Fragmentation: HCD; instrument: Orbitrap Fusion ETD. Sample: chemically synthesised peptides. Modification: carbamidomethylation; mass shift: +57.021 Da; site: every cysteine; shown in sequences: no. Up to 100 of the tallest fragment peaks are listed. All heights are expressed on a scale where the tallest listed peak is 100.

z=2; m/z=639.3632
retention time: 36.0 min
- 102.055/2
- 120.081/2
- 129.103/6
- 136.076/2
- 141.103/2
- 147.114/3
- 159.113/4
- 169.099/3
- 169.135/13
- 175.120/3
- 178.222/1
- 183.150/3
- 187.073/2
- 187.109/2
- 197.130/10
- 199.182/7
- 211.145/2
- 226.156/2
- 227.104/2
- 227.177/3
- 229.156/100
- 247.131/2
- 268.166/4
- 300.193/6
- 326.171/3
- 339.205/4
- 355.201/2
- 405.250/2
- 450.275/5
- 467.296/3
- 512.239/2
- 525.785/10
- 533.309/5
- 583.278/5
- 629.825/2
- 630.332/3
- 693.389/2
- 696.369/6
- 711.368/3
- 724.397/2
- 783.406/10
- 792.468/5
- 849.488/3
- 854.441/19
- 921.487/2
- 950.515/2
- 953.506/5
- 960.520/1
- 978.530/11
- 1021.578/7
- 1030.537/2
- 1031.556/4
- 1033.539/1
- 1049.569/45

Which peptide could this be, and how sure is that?
KPLQPEVGEAPL
Estimated confidence: almost certain

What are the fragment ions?
102.055 is immonium E; 141.103 is int. AP-CO; 169.099 is int. AP; 187.073 is int. GE; 211.145 is y2-H2O; 226.156 is b2; 227.104 is int. PE; 229.156 is y2; 300.193 is y3; 326.171 is int. PEV; 339.205 is int. PLQ; 450.275 is b4-NH3; 467.296 is b4; 512.239 is int. PEVGE; 583.278 is int. PEVGEA; 792.468 is b7; 849.488 is b8; 960.520 is b9-H2O; 978.530 is b9; 1021.578 is a10; 1031.556 is b10-H2O; 1049.569 is b10